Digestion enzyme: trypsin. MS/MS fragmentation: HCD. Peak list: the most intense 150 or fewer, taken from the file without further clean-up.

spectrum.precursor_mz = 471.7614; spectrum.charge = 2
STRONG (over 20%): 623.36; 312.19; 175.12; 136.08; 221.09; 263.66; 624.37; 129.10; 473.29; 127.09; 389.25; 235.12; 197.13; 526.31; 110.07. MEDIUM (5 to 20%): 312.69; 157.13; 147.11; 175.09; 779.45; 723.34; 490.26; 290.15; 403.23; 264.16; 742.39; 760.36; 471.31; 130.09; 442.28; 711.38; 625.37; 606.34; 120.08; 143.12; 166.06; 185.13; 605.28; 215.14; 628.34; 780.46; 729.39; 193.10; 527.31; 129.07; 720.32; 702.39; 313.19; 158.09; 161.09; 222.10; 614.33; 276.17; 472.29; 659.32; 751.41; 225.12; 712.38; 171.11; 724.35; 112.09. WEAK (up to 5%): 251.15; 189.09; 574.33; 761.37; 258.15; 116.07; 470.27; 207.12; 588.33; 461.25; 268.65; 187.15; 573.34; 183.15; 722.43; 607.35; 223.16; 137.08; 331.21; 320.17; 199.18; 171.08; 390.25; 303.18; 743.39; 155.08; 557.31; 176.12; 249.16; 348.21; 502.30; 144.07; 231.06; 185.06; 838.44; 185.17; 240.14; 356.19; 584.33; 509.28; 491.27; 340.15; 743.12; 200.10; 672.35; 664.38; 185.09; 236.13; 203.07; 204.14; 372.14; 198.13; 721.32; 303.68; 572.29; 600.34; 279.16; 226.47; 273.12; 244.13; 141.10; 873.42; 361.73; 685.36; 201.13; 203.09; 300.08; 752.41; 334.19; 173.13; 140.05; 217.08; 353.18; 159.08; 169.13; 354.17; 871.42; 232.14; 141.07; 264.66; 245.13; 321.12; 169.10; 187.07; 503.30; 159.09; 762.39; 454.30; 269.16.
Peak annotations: 175.12 is y1 +R; 276.17 is y2 +T; 389.25 is y3 +L; 526.31 is y4 +H; 263.66 is y4(2+); 623.36 is y5 +P; 312.19 is y5(2+); 722.43 is y6 +V; 779.45 is y7 +G; 221.09 is b2 +YG; 320.17 is b3 +V; 158.09 is y1-NH3; 606.34 is y5-NH3; 303.18 is y5-H2O(2+); 193.10 is a2; 169.13 is internal VP-CO; 187.15 is internal LT-CO; 197.13 is internal VP; 207.12 is internal PH-CO; 215.14 is internal LT; 223.16 is internal HL-CO; 235.12 is internal PH; 251.15 is internal HL; 334.19 is internal VPH; 348.21 is internal PHL; 110.07 is immonium H; 112.09 is immonium R-NH3; 136.08 is immonium Y; 137.08 is immonium Y M+1; 159.09 is y1-NH3 M+1; 176.12 is y1 M+1; 198.13 is internal VP M+1; 222.10 is b2 M+1; 236.13 is internal PH M+1; 264.16 is y4(2+) M+1; 264.66 is y4(2+) M+2; 303.68 is y5-H2O(2+) M+1; 312.69 is y5(2+) M+1; 313.19 is y5(2+) M+2; 390.25 is y3 M+1; 527.31 is y4 M+1; 624.37 is y5 M+1; 625.37 is y5 M+2; 780.46 is y7 M+1
Top hit: YGVPHLTR
Reliability: 0.99
Modified residues: none
Elemental formula: C43H67N13O11
Calculated monoisotopic mass: 941.5083 Da
Backbone bonds with an ion: 7 of 7
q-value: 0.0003